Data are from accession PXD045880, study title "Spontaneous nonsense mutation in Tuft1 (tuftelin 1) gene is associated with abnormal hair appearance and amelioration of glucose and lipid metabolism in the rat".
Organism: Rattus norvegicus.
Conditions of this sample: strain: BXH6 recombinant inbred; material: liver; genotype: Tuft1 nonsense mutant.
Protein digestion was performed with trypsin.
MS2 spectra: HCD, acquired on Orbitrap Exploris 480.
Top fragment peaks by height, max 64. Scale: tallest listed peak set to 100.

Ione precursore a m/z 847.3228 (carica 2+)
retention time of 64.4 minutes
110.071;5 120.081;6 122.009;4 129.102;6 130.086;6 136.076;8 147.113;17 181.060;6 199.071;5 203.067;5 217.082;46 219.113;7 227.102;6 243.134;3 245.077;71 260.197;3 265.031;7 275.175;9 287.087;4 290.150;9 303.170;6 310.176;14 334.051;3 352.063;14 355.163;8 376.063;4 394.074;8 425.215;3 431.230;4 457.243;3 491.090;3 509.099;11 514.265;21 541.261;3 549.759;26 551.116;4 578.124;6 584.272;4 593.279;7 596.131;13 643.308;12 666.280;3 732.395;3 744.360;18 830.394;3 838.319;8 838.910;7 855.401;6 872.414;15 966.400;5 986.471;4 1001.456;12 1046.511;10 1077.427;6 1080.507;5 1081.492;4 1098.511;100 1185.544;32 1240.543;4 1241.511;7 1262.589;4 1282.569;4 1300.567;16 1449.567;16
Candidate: DEC(+45.99)DSPEQTEGFYK (99%)
Modifications: methylthio (MMTS) blocking on C3
Formula: C70H100N16O29S2
Theoretical neutral mass: 1692.6284 Da
Backbone bonds with an ion: 12 of 13
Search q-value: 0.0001
Order not shown by the fragments: D1-E2
Assigned peaks:
immonium F 120.08
y1-H2O 129.10
y1-NH3 130.09
immonium Y 136.08
y1 147.11
internal DS 203.07
a2 217.08
internal PE 227.10
b2 245.08
internal C(+45.99)D 265.03
y2 310.18
internal C(+45.99)DS-H2O 334.05
internal C(+45.99)DS 352.06
internal PEQ 355.16
b3-H2O 376.06
b3 394.07
y3 457.24
b4-H2O 491.09
b4 509.10
y4 514.27
y9++ 549.76
b5-H2O 578.12
y10-H2O++ 584.27
y10++ 593.28
b5 596.13
y5 643.31
y6 744.36
precursor-H2O++ 838.32
y7 872.41
y8 1001.46
y9-H2O 1080.51
y9-NH3 1081.49
y9 1098.51
y10 1185.54
y11-H2O 1282.57
y11 1300.57
y12 1449.57